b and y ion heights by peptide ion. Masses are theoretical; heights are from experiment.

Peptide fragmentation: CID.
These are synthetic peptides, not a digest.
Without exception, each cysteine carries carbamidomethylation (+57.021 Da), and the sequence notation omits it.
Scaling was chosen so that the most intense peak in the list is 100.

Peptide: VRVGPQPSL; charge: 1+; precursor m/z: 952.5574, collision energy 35
316.187 49 y3
355.245 12 b3
412.267 14 b4
444.245 4 y4
509.319 14 b5
541.298 54 y5
598.320 37 y6
637.378 100 b6
697.388 71 y7
734.431 26 b7
821.463 64 b8
853.489 12 y8

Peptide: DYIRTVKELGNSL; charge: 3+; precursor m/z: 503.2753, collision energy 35
219.134 5 y2
279.098 10 b2
325.169 1 b5^2
333.177 2 y3
374.703 8 b6^2
380.714 15 y7^2
390.198 6 y4
392.182 2 b3
430.248 2 y8^2
438.751 9 b7^2
480.772 5 y9^2
548.283 3 b4
558.822 4 y10^2
559.814 9 b9^2
588.325 4 b10^2
615.364 19 y11^2
632.325 4 y6
645.346 32 b11^2
649.330 1 b5
688.862 100 b12^2
748.399 6 b6
760.420 8 y7
859.488 1 y8
876.494 1 b7
960.536 1 y9
1005.536 1 b8
1116.637 1 y10
1118.620 1 b9

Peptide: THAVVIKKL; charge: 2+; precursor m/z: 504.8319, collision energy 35
205.113 1 b4^2
239.114 62 b2
251.192 2 y4^2
254.648 1 b5^2
260.197 32 y2
310.151 27 b3
311.190 3 b6^2
350.260 1 y6^2
375.237 1 b7^2
385.779 1 y7^2
388.292 18 y3
409.219 21 b4
439.285 100 b8^2
454.308 19 y8^2
508.288 7 b5
600.444 17 y5
621.372 38 b6
699.513 22 y6
749.467 22 b7
770.550 74 y7
877.562 1 b8
907.609 1 y8

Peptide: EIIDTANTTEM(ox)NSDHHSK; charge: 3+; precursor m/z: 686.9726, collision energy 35
234.145 1 y2
243.134 2 b2
312.148 1 y5^2
356.218 2 b3
371.204 1 y3
412.686 1 y7^2
471.245 1 b4
486.204 1 y8^2
508.263 1 y4
550.725 1 y9^2
572.293 1 b5
601.249 9 y10^2
623.290 1 y5
643.330 2 b6
651.773 5 y11^2
708.794 25 y12^2
710.322 6 y6
744.313 49 y13^2
757.373 1 b7
794.836 38 y14^2
824.365 1 y7
844.857 8 b15^2
852.350 100 y15^2
858.420 1 b8
908.892 49 y16^2
913.386 1 b16^2
956.903 1 b17^2
959.468 1 b9
965.434 1 y17^2
971.400 1 y8
1088.511 1 b10
1100.443 1 y9
1201.490 1 y10
1235.546 1 b11
1551.648 1 b14

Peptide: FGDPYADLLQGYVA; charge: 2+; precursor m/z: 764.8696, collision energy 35
320.124 10 b3
352.187 4 y3
409.208 9 y4
417.177 1 b4
537.267 30 y5
580.240 15 b5
650.351 28 y6
651.277 29 b6
878.462 14 y8
879.388 24 b8
949.499 14 y9
992.472 41 b9
1112.562 3 y10
1120.531 49 b10
1177.552 32 b11
1209.615 5 y11
1324.642 2 y12
1340.616 100 b12
1381.663 2 y13

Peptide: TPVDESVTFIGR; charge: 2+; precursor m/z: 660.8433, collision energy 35
199.108 4 b2
232.140 19 y2
298.176 22 b3
345.224 17 y3
390.224 1 y7^2
413.203 30 b4
492.293 42 y4
512.259 3 y9^2
542.246 25 b5
561.793 6 y10^2
593.341 100 y5
610.320 58 y11^2
629.278 14 b6
692.409 41 y6
728.346 11 b7
779.441 69 y7
829.394 4 b8
908.484 44 y8
976.462 4 b9
1023.511 92 y9
1089.546 6 b10
1122.579 35 y10
1146.568 1 b11
1219.632 2 y11

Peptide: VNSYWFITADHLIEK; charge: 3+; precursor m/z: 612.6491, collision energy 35
214.119 7 b2
276.155 1 y2
301.151 2 b3
320.195 1 y5^2
377.708 1 y6^2
389.239 1 y3
413.227 1 y7^2
463.751 2 y8^2
464.214 2 b4
502.324 1 y4
520.293 12 y9^2
593.827 10 y10^2
639.382 1 y5
650.293 1 b5
667.812 1 b11^2
686.867 33 y11^2
724.354 1 b12^2
754.409 1 y6
768.398 17 y12^2
780.896 2 b13^2
797.362 1 b6
811.914 100 y13^2
825.446 1 y7
845.417 1 b14^2
910.446 1 b7
926.494 2 y8
1039.578 2 y9
1186.647 1 y10

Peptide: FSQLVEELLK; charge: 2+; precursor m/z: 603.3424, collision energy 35
235.108 7 b2
260.197 9 y2
316.187 1 y5^2
363.166 11 b3
365.721 2 y6^2
373.281 7 y3
422.263 1 y7^2
476.250 19 b4
486.292 24 y8^2
502.324 20 y4
575.319 100 b5
631.366 50 y5
704.361 5 b6
730.435 68 y6
833.404 3 b7
843.519 68 y7
946.488 10 b8
971.577 19 y8
1058.609 30 y9
1059.572 31 b9

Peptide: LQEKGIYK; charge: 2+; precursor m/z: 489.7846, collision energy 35
147.113 6 y1
242.150 22 b2
250.147 1 b4^2
310.176 12 y2
335.200 2 b6^2
369.213 12 y6^2
371.193 9 b3
416.732 5 b7^2
423.260 6 y3
433.243 20 y7^2
480.282 100 y4
499.287 2 b4
556.309 4 b5
608.377 23 y5
669.393 17 b6
737.419 89 y6
832.456 31 b7
865.478 5 y7

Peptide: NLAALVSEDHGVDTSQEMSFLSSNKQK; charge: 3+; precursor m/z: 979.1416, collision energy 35
299.171 4 b3
346.190 1 y6^2
370.208 5 b4
403.266 2 y3
476.267 1 y8^2
483.293 7 b5
517.309 4 y4
519.783 5 y9^2
525.764 4 b10^2
554.275 3 b11^2
582.361 8 b6
585.303 2 y10^2
604.341 7 y5
661.323 3 b13^2
669.393 5 b7
691.373 16 y6
711.847 5 b14^2
713.853 4 y12^2
755.363 3 b15^2
757.369 7 y13^2
798.436 8 b8
804.457 11 y7
807.893 23 y14^2
819.392 4 b16^2
865.407 19 y15^2
883.913 16 b17^2
913.463 14 b9
914.941 24 y16^2
943.452 52 y17^2
949.433 19 b18^2
951.526 22 y8
992.949 3 b19^2
1011.981 21 y18^2
1038.558 14 y9
1050.521 9 b10
1066.484 14 b20^2
1069.495 22 y19^2
1107.543 6 b11
1123.026 18 b21^2
1134.016 22 y20^2
1169.598 16 y10
1177.532 100 y21^2
1206.611 10 b12
1267.079 2 b24^2
1283.608 54 y23^2
1298.641 7 y11
1319.127 52 y24^2
1321.638 18 b13
1331.127 19 b25^2
1395.156 19 b26^2
1411.187 5 y26^2
1422.686 4 b14
1426.699 2 y12
1509.718 2 b15
1513.732 3 y13
1614.779 5 y14
1637.777 2 b16
1729.806 2 y15
1766.819 2 b17
1885.896 1 y17
1897.860 1 b18
1984.892 1 b19

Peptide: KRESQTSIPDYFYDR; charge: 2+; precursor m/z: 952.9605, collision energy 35
285.203 1 b2
290.146 1 y2
409.212 1 b7^2
414.246 2 b3
453.209 1 y3
488.214 1 y7^2
501.278 1 b4
514.280 1 b9^2
571.794 1 b10^2
588.272 1 y9^2
600.278 1 y4
629.337 1 b5
653.325 1 b11^2
726.859 1 b12^2
730.384 1 b6
746.341 3 y12^2
763.341 100 y5
808.391 1 b13^2
817.416 2 b7
865.905 1 b14^2
878.368 4 y6
888.913 13 y14^2
930.500 18 b8

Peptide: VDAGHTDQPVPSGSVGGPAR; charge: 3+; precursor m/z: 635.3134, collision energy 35
215.103 1 b2
246.156 1 y2
278.664 1 y6^2
286.140 1 b3
322.180 1 y7^2
343.161 1 b4
343.209 1 y3
348.651 1 b7^2
394.206 1 y9^2
400.230 4 y4
412.680 1 b8^2
442.733 40 y10^2
457.252 12 y5
461.207 17 b9^2
480.220 1 b5
492.267 1 y11^2
510.741 100 b10^2
540.793 2 y12^2
556.320 2 y6
559.267 1 b11^2
581.268 1 b6
602.783 2 b12^2
604.823 1 y13^2
643.352 1 y7
662.336 1 y14^2
674.810 2 b14^2
696.295 1 b7
700.374 3 y8
724.344 9 b15^2
752.855 5 b16^2
781.366 1 b17^2
781.390 1 y16^2
787.406 2 y9
824.353 7 b8
829.892 1 b18^2
884.458 87 y10
921.406 2 b9
983.527 1 y11
1020.474 25 b10
1080.580 1 y12
1204.559 1 b12
1261.581 1 b13
1348.613 1 b14
1447.681 1 b15

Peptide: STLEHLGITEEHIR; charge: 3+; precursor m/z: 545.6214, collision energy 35
175.119 3 y1
189.087 4 b2
213.135 3 y3^2
277.656 2 y4^2
288.203 5 y2
302.171 1 b3
341.182 1 b6^2
342.177 2 y5^2
392.701 20 y6^2
425.262 11 y3
426.235 2 b8^2
431.214 3 b4
449.243 5 y7^2
476.759 5 b9^2
477.754 13 y8^2
554.305 13 y4
568.273 4 b5
602.825 47 y10^2
605.801 1 b11^2
667.347 40 y11^2
674.331 6 b12^2
681.357 7 b6
683.347 15 y5
723.889 100 y12^2
730.873 6 b13^2
738.378 8 b7
774.412 5 y13^2
784.395 17 y6
851.462 12 b8
897.479 1 y7
952.510 2 b9
954.500 9 y8
1067.584 3 y9
1081.552 2 b10
1210.595 1 b11